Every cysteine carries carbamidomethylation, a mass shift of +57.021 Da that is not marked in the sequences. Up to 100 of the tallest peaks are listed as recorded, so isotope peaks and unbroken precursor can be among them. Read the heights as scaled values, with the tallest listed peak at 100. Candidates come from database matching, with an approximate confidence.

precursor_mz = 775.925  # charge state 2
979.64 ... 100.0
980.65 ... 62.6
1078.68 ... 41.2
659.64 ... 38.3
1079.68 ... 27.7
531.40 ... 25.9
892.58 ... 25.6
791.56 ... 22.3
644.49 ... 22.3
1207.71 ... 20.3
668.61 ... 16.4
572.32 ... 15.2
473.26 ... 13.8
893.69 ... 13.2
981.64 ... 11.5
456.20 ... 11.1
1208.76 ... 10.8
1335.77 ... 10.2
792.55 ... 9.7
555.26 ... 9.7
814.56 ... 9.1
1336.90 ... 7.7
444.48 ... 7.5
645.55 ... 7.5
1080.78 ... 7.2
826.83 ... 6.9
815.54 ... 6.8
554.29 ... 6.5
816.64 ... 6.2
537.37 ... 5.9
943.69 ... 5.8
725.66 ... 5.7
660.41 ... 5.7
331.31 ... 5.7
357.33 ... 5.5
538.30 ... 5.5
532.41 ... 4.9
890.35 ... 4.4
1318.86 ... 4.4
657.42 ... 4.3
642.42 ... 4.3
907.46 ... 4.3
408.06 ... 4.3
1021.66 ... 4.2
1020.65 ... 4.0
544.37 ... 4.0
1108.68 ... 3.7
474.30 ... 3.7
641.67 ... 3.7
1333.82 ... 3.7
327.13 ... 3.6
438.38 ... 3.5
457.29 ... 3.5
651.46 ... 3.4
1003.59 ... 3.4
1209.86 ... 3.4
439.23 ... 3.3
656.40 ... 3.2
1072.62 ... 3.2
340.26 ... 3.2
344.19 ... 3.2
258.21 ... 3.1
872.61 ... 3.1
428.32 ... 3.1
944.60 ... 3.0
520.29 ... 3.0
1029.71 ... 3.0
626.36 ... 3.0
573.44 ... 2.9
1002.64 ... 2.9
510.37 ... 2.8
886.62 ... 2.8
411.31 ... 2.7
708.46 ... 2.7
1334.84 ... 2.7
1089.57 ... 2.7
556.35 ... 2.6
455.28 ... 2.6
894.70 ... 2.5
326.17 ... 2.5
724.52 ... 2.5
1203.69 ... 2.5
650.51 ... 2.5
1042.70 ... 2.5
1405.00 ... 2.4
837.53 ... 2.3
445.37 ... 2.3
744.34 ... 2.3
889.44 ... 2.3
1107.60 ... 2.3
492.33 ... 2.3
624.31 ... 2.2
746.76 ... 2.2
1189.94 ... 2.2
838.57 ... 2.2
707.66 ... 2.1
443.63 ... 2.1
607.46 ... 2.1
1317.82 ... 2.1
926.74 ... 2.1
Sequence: TNQEVSTFLSLLAK (0.99)
Mods: none
Chemical formula: C69H115N17O23
Theoretical neutral mass: 1549.8352 Da
Intensity explained: 75%
Cleavages seen: 11 of 13
Protein's organism: Mesomycoplasma hyopneumoniae
Annotation: 326.17 -> b3-18, 327.13 -> b3-17, 331.31 -> y3, 344.19 -> b3, 444.48 -> y4, 455.28 -> b4-18, 456.20 -> b4-17, 457.29 -> b4-17 iso1, 473.26 -> b4, 474.30 -> b4 iso1, 531.40 -> y5, 532.41 -> y5 iso1, 544.37 -> a5, 554.29 -> b5-18, 555.26 -> b5-17, 556.35 -> b5-17 iso1, 572.32 -> b5, 573.44 -> b5 iso1, 642.42 -> b6-17, 644.49 -> y6, 645.55 -> y6 iso1, 659.64 -> y12-18^2, 668.61 -> y12^2, 791.56 -> y7, 792.55 -> y7 iso1, 889.44 -> b8-18, 890.35 -> b8-17, 892.58 -> y8, 893.69 -> y8 iso1, 907.46 -> b8, 979.64 -> y9, 980.65 -> y9 iso1, 1003.59 -> b9-17, 1020.65 -> b9, 1078.68 -> y10, 1079.68 -> y10 iso1, 1089.57 -> b10-18, 1107.60 -> b10, 1203.69 -> b11-17, 1207.71 -> y11, 1208.76 -> y11 iso1, 1317.82 -> y12-18, 1318.86 -> y12-17, 1333.82 -> b12, 1334.84 -> b12 iso1, 1335.77 -> y12, 1336.90 -> y12 iso1

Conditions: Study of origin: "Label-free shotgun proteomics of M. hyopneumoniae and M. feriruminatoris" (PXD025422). The study's record names Mesomycoplasma hyopneumoniae 232 and Mycoplasma feriruminatoris. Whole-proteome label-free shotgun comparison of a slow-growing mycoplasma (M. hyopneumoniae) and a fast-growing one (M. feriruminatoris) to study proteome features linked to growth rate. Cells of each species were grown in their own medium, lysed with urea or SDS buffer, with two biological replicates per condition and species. The digestion used trypsin. Note that the data were acquired on LTQ Orbitrap Velos with CID fragmentation. Fragment tolerance: 0.5 m/z.